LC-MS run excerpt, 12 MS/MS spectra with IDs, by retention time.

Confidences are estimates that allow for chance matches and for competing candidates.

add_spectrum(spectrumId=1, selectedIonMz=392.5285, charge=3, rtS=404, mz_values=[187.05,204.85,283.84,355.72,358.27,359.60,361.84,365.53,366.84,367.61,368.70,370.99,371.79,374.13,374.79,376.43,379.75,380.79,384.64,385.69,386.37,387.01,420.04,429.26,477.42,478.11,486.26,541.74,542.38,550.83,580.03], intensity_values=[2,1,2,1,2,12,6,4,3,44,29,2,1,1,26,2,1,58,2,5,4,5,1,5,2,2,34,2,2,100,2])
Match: RKEIGGESNEG (probable)
Modified residues: none
Protein: Large ribosomal subunit protein uL16 (rplP, A0A2T5IP78)
Labelled peaks:
550.83: b10++
367.61: b10+++
486.26: b9++
385.69: b7++
429.26: b8++
477.42: b9-H2O++
187.05: y2-H2O

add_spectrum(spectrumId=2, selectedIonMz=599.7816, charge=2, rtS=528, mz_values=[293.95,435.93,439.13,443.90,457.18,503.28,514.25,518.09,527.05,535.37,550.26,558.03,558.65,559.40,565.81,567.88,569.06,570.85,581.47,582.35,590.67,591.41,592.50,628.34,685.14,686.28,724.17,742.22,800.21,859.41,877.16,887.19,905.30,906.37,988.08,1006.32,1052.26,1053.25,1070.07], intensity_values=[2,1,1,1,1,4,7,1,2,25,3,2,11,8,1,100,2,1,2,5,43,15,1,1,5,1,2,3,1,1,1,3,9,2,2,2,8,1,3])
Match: ELRDNNYM[Oxidation]K (secure)
Modified residues: oxidation on M8
Protein: Large ribosomal subunit protein uL14 (rplN, A0A2T5IP84)
Labelled peaks:
590.67: precursor-H2O++
535.37: y8++
591.41: precursor-NH3++
905.30: b7
1052.26: b8
514.25: b4
685.14: y5
887.19: b7-H2O
742.22: b6
906.37: b7 M+1
686.28: y5 M+1
1053.25: b8 M+1

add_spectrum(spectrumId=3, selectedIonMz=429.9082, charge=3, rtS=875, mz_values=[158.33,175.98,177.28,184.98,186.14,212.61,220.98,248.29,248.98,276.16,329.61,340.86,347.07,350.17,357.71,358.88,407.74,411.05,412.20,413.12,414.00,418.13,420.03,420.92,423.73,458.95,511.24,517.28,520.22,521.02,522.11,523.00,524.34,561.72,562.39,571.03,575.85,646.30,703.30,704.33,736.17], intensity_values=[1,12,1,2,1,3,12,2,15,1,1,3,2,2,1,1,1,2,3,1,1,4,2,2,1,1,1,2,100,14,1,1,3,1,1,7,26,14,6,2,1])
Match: FTPRGASPVVEK (probable)
Modified residues: none
Protein: Large ribosomal subunit protein uL22 (rplV, A0A2T5IP96)
Labelled peaks:
520.22: y10++
248.98: b2
220.98: a2
571.03: y11++

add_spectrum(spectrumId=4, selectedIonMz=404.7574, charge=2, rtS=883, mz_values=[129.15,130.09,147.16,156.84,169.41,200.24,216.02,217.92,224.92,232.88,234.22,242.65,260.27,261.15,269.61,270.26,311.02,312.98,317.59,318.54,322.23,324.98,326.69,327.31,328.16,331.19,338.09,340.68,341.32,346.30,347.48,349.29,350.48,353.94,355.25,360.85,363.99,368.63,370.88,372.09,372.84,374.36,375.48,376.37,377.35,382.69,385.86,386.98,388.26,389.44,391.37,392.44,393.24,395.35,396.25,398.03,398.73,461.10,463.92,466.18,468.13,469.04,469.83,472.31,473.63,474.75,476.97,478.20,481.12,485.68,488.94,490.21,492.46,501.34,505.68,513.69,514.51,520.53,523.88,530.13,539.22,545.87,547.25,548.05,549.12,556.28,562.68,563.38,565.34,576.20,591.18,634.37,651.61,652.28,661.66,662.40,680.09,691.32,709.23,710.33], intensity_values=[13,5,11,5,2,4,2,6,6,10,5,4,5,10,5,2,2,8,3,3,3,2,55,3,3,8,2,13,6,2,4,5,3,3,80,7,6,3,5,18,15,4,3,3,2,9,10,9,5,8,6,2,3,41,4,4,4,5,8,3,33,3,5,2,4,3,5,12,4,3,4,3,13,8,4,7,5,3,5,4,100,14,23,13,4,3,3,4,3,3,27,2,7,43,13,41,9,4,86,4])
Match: VGIAHLAK (secure)
Modified residues: none
Protein: Zinc transport system ATP-binding protein (C8U37_10215, A0A2T5IQ06)
Labelled peaks:
539.22: y5
709.23: y7
355.25: y7++
326.69: y6++
652.28: y6
395.35: precursor-H2O++
662.40: b7
468.13: y4
591.18: b6
129.15: a2 or y1-H2O
478.20: b5
147.16: y1
331.19: y3
710.33: y7 M+1
469.04: y4 M+1

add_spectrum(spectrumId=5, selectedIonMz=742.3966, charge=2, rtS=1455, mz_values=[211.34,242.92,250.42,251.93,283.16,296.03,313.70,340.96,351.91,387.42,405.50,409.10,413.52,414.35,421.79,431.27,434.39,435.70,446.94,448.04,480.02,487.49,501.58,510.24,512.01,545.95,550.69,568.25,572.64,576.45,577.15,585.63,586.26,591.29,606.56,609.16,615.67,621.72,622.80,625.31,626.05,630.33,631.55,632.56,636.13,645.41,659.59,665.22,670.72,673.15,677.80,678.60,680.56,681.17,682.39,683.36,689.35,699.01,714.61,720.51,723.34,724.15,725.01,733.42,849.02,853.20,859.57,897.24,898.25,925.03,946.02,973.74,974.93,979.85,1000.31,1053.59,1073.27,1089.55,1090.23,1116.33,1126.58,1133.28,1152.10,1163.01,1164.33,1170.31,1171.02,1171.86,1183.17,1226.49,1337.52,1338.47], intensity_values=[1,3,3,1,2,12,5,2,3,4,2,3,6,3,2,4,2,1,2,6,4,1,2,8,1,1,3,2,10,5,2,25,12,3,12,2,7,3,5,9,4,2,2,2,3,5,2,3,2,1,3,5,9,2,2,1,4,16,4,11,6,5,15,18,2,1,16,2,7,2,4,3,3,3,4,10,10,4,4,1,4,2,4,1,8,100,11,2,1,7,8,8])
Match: ANGAPVDDVTIQGVK (secure)
Modified residues: none
Protein: PTS system IID component (Man family) (C8U37_10883, A0A2T5IL09)
Labelled peaks:
1170.31: y11
585.63: y11++
733.42: precursor-H2O++
859.57: y8
296.03: b4-H2O
1053.59: b11
625.31: b7
1337.52: b14
1338.47: b14 M+1
510.24: b6
723.34: b8-NH3
645.41: y6
431.27: y4

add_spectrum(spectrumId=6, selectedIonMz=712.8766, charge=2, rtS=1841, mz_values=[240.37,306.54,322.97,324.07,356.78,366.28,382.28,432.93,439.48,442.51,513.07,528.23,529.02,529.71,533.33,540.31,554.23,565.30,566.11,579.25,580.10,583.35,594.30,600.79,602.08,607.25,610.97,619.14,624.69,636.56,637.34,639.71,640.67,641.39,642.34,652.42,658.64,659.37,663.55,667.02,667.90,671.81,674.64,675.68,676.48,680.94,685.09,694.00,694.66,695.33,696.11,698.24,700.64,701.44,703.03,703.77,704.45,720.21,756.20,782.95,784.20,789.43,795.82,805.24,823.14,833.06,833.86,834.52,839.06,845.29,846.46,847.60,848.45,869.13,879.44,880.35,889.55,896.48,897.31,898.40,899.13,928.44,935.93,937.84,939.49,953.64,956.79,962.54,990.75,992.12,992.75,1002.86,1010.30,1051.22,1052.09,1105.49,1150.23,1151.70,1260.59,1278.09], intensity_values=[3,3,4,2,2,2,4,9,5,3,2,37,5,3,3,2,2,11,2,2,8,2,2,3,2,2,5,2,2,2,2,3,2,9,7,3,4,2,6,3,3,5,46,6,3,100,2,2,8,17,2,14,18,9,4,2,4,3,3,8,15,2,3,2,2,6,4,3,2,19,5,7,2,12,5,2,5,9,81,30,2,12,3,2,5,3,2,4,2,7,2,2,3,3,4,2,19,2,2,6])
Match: [Gln->pyro-Glu]-QLAHM[Oxidation]GFIPGVQK (secure)
Modified residues: cyclisation to pyroglutamate on the N-terminus and oxidation on M5
Protein: Small ribosomal subunit protein uS14 (rpsN, A0A2T5IQ22)
Labelled peaks:
897.31: b8
528.23: y5
898.40: b8 M+1
845.29: y8
1150.23: b11
784.20: b7
565.30: y10++
641.39: y6
432.93: b4
580.10: b5
846.46: y8 M+1
1051.22: b10
1260.59: b12-H2O
619.14: b6-H2O

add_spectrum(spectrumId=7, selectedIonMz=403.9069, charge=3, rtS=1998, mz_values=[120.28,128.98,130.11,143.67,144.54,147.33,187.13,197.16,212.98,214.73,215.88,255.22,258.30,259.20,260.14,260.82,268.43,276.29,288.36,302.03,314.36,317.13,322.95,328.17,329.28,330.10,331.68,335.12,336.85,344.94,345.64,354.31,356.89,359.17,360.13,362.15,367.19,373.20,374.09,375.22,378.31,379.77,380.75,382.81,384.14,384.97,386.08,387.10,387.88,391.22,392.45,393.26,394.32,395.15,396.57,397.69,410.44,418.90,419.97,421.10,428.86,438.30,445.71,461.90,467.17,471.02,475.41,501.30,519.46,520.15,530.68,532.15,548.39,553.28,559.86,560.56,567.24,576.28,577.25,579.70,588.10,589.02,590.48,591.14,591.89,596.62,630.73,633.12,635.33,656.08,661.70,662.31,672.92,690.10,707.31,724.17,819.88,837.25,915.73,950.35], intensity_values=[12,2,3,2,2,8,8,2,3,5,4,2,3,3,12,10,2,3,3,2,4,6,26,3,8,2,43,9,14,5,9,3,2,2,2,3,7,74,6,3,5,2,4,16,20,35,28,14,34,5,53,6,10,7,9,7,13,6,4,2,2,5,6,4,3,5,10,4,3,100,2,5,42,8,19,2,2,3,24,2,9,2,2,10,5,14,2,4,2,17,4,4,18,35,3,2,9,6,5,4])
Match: NGYKNIFILK (secure)
Modified residues: none
Protein: Rhodanese-related sulfurtransferase (C8U37_10719, A0A2T5ILE6)
Labelled peaks:
520.15: y4 or y8++
373.20: y3
548.39: y9++
577.25: b5
336.85: b6-H2O++
260.14: y2
260.82: y4++
345.64: b6++
335.12: b3
187.13: y3++
438.30: y7++
950.35: b8

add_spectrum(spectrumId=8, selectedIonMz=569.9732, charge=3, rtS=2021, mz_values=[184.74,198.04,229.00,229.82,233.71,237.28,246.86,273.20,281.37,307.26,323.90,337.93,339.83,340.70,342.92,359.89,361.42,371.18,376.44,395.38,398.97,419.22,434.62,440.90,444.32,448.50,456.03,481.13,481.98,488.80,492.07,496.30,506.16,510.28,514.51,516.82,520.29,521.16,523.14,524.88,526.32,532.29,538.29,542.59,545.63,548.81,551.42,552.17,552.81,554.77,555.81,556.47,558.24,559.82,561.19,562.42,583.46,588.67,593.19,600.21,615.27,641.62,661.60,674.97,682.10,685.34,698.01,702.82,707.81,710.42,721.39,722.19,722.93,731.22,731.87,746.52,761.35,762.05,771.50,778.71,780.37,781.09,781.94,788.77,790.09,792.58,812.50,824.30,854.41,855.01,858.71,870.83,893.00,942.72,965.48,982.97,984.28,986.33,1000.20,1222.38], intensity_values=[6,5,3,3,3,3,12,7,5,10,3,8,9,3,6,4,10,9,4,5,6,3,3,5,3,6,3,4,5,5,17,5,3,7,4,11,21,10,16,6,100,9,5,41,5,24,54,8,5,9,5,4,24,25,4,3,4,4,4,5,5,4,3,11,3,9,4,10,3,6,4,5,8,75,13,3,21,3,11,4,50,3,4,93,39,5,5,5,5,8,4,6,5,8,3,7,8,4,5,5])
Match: KLLHTEDYKGYLDL (secure)
Modified residues: none
Protein: Pyruvate formate-lyase-activating enzyme (C8U37_10828, A0A2T5IKW2)
Labelled peaks:
526.32: b13+++
788.77: b13++
731.22: b12++
780.37: b13-NH3++ or b13-H2O++
790.09: y13++
558.24: y9++
492.07: b4
523.14: y4
246.86: y2
674.97: b11++
361.42: b6++
1000.20: b8
722.19: b6
986.33: y8
359.89: y3

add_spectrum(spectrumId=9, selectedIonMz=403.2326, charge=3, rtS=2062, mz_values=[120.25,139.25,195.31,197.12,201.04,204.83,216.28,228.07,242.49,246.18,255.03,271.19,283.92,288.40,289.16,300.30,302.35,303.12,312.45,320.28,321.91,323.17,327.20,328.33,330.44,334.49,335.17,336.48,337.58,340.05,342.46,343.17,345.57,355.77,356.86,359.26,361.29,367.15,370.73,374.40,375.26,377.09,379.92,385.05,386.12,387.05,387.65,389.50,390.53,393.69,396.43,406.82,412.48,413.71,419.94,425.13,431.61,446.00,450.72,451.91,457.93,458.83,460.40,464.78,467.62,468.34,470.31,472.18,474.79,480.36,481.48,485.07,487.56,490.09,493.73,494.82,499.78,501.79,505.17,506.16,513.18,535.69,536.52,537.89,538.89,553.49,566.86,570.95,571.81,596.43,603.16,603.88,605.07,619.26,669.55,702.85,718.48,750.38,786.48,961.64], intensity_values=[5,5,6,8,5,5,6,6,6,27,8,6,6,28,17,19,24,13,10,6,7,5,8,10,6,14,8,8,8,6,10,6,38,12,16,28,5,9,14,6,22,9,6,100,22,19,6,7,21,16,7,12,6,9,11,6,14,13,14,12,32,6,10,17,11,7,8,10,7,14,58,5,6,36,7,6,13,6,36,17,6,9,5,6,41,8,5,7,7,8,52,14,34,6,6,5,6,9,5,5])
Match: MKVVFLEDVK (secure)
Modified residues: none
Protein: Large ribosomal subunit protein bL9 (rplI, A0A2T5III4)
Labelled peaks:
481.48: b8++
603.16: y5
538.89: y9++
490.09: y4
605.07: b5
457.93: b4
246.18: y2
302.35: y5++
472.18: y4-H2O
750.38: y6
474.79: y8++
458.83: b4 M+1
425.13: y7++
228.07: y2-H2O

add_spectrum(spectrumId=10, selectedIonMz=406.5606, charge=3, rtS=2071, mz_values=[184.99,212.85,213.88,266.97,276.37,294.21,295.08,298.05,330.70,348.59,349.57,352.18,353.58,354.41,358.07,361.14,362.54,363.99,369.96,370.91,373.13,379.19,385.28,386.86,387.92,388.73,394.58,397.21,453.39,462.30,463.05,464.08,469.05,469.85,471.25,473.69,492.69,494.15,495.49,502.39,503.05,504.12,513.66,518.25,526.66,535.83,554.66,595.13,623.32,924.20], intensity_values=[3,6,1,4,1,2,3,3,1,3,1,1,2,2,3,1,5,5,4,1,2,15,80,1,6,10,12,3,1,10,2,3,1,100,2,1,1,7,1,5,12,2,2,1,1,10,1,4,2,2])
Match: M[Oxidation]FSKLTSLFK (probable)
Modified residues: oxidation on M1
Protein: Uncharacterized protein (C8U37_107110, A0A2T5ILN5)
Labelled peaks:
462.30: y8++
535.83: y9++
494.15: y4
362.54: b6++
363.99: b3-H2O
595.13: y5
266.97: a2
397.21: b7-H2O++
295.08: b2
298.05: y5++
294.21: y2

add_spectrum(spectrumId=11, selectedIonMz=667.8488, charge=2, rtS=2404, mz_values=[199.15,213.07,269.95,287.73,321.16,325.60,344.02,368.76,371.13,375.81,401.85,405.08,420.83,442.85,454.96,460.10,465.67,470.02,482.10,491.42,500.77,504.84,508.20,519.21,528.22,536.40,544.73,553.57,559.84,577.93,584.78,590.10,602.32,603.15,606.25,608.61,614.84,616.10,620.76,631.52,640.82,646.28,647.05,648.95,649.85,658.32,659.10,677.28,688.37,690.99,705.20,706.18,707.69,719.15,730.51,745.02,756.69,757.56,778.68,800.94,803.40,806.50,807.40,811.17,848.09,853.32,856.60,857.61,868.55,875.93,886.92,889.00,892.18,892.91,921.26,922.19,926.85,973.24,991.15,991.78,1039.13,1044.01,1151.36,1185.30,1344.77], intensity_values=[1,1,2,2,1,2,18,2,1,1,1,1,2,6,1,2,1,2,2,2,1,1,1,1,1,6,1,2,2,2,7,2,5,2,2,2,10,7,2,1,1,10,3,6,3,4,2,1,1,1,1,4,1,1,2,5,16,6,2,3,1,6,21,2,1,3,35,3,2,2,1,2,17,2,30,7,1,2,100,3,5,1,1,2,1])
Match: KTTGDIEFVPDL (probable)
Modified residues: none
Protein: CD-NTase-associated protein 15 domain-containing protein (C8U37_11128, A0A2T5IJC9)
Labelled peaks:
991.15: b9
344.02: y3
892.18: b8
616.10: b6
442.85: y4
745.02: b7
1185.30: b11-H2O

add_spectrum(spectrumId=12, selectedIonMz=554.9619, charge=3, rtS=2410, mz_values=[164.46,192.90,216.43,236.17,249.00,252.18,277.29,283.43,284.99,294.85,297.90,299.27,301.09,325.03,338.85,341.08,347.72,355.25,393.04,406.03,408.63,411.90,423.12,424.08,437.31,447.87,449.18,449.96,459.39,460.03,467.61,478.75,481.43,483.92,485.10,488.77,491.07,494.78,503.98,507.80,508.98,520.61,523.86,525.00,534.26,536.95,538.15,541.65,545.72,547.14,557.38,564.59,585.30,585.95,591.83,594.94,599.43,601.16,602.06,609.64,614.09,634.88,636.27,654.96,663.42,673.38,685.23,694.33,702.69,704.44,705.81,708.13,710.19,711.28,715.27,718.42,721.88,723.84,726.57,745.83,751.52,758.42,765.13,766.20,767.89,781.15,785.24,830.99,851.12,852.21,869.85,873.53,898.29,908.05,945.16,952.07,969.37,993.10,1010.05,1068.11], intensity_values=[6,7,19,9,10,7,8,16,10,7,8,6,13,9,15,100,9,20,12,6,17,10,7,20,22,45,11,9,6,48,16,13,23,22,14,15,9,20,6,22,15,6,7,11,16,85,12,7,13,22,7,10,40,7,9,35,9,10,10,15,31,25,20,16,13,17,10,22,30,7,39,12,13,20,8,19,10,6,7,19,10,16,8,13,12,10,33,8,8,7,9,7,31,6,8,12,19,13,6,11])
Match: IEDQLGELAVYDGLK (secure)
Modified residues: none
Protein: Enolase (eno, A0A2T5IN80)
Labelled peaks:
594.94: y5
785.24: b7
898.29: b8
702.69: b13++
694.33: y6
969.37: b9
393.04: b7++
765.13: y7

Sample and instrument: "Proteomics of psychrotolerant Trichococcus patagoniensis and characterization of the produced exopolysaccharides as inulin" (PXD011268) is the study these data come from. Sample origin: Trichococcus patagoniensis. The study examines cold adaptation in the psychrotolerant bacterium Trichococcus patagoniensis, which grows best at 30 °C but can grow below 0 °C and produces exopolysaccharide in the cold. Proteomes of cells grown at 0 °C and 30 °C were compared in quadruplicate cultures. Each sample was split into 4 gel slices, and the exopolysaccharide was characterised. Conditions of this sample: strain: DSM 18806T; material: cells; treatment: growth at 0 °C; extract: French press lysate, in-gel tryptic digest; fraction: gel slice d. The peptides come from proteins digested with trypsin. Instrument: LTQ Orbitrap; fragmentation: CID. Fragment tolerance: 0.5 m/z.